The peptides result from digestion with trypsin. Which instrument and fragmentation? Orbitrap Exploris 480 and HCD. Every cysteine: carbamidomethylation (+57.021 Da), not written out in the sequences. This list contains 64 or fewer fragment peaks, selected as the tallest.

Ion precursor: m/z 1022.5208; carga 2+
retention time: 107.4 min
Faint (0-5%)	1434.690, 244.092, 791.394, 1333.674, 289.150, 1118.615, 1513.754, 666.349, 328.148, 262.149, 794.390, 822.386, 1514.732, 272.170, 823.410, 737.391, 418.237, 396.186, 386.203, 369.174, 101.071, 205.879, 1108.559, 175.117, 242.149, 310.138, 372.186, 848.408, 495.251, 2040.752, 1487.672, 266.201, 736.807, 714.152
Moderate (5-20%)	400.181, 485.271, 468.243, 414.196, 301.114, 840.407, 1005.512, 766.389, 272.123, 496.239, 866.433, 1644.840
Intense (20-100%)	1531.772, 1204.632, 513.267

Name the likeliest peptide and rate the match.
* VGDQLPTEPQLEATFGVSR (99%)

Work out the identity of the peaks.
1531.772  y14
1204.632  y11
513.267  b5
400.181  b4
485.271  a5
468.243  int(EPQL)
414.196  int(GDQL)
301.114  int(GDQ)
840.407  b8
766.389  y14^2+
272.123  b3
496.239  b5-17
866.433  y8
1644.840  y15
244.092  int(DQ)
1333.674  y12
1513.754  y14-18
666.349  y6
328.148  int(PTE)
262.149  y2
822.386  b8-18
1514.732  y14-17
737.391  y7
418.237  y4
101.071  imm(Q)
175.117  y1
242.149  int(QL)
310.138  int(PTE-18)
372.186  a4
495.251  b5-18

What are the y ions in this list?
y1, y2, y4, y6, y7, y8, y11, y12, y14 and y15.

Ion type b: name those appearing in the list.
b3, b4, b5 and b8.